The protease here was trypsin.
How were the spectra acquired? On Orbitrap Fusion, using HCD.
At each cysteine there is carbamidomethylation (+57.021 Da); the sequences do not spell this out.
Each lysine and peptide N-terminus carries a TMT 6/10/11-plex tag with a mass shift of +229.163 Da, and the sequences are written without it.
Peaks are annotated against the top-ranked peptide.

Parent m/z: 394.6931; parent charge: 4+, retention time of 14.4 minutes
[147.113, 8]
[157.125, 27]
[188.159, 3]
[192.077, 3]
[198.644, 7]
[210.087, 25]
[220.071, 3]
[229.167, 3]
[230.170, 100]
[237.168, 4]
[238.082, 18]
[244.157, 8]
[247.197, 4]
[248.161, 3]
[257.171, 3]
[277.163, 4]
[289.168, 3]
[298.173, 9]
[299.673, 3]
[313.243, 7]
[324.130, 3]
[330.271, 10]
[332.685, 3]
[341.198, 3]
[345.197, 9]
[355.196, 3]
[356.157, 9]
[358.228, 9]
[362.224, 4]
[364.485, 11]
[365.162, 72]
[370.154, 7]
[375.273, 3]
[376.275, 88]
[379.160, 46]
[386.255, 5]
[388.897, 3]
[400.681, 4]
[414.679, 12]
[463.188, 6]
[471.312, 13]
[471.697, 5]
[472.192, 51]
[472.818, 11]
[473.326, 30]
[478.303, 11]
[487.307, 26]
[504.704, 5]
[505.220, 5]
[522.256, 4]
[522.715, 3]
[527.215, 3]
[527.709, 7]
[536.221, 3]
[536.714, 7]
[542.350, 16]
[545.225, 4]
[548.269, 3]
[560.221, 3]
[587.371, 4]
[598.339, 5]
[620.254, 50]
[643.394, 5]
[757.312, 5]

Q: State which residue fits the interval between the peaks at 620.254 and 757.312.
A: The residue mass of histidine (H) is 137.059, which matches the gap of 137.058.

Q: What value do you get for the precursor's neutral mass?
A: 1574.743 Da [(m/z − 1.00728) × 4].

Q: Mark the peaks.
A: intact tag 230.170, y1 376.275, b6^2 472.192, b3 620.254, b4^2 379.160, y2-NH3 487.307, b5^2 414.679, b1 345.197, y2-NH3^2 244.157, b7-H2O^2 527.709, b4-H2O^2 370.154, b7^2 536.714, b6-H2O^2 463.188, b4 757.312, int. DHA 324.130

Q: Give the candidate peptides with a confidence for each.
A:
* DCDHADEQK	high, 99%

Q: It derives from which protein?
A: CCHC-type zinc finger nucleic acid binding protein (CNBP, P62633), residues 110 to 118.

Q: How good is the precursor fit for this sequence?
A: The m/z calculates to 394.6923, so the error is +2.0 ppm.

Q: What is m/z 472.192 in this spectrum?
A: The peak at m/z 472.192 is b6^2: the first 6 residues (DCDHAD), charge 2+.

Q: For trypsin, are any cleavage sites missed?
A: Zero missed sites.